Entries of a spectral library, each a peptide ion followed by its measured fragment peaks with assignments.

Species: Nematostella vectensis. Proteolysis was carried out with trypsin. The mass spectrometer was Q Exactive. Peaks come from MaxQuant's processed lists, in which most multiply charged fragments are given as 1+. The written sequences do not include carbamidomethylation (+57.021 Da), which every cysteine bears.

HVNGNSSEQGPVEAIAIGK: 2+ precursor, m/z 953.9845
140.0468 4
147.1127 3 y_1
157.1329 1 int. AI-CO
164.1185 2
169.1335 2
185.1287 1 int. AI
186.1238 3 y_2-H2O
204.1340 19 y_2
209.1395 15 a_2
237.1344 16 b_2
253.9804 1
266.0785 5
284.0894 2
317.2169 10 y_3
333.1666 5 b_3-H2O
351.1769 1 b_3
357.2155 1
388.2546 14 y_4
397.2076 1 int. PVEA
501.3394 4 y_5
522.2446 1 b_5
572.3829 3 y_6
589.7777 1
603.7824 3 b_12 2+
609.2748 3 b_6
687.3376 4
694.8142 1 b_14-H2O 2+
695.3094 4 b_14-NH3 2+
701.4194 3 y_7
760.3465 1 b_15 2+
760.8666 3
787.8635 1
795.8810 2 b_16 2+
825.3524 5 b_8
850.4020 1
897.5288 2 y_9
898.5476 1
937.4478 1
944.9985 2
1010.4297 8 b_10
1206.5543 4 b_12
1318.5795 2 b_13-NH3
1335.5964 12 b_13
1386.7404 1
1406.6226 15 b_14
1406.6422 6
1466.6754 3
1519.7124 7 b_15
1590.7365 4 b_16
1591.7697 3
1653.8070 2 y_17-NH3
1670.8113 6 y_17
1671.8394 8
1703.8276 4 b_17
1889.9371 19
1906.9595 100 prec
Chance of being right: 0.99